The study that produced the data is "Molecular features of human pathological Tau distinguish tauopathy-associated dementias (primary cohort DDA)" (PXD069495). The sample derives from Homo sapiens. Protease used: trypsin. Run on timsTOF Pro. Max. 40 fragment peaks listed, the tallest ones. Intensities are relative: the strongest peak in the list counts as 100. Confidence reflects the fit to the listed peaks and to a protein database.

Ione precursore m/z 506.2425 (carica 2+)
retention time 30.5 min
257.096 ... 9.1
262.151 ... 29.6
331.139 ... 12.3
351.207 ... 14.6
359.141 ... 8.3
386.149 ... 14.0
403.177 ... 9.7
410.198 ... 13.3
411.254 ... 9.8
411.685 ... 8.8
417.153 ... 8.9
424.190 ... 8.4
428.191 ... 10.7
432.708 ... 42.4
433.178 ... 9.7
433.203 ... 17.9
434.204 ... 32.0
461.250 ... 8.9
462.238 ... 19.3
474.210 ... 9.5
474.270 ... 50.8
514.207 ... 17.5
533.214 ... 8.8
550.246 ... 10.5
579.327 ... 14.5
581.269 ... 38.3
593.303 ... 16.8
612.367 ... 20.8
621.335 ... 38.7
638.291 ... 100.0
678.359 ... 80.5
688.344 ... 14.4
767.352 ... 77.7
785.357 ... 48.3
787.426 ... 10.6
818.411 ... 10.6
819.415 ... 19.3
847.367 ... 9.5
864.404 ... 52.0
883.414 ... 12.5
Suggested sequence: FPC[Propionamide]NQFGK (very strong, 99%)
Mods: propionamide on C3
Chemical formula: C46H66N12O12S
Calculated mass: 1010.4644 Da
Precursor error: +6.0 ppm
Intensity explained: 31%
Bonds covered: 5 of 7
Residues the ladder does not order: F6-K8
Fragment ions: 351.207 [y3]; 386.149 [internal PC[Propionamide]N]; 417.153 [internal C[Propionamide]NQ]; 424.190 [y7-NH3^2+]; 432.708 [y7^2+]; 461.250 [y4-H2O]; 462.238 [y4-NH3]; 514.207 [internal PC[Propionamide]NQ]; 533.214 [b4]; 593.303 [y5]; 767.352 [y6]; 847.367 [b7-H2O]; 864.404 [y7]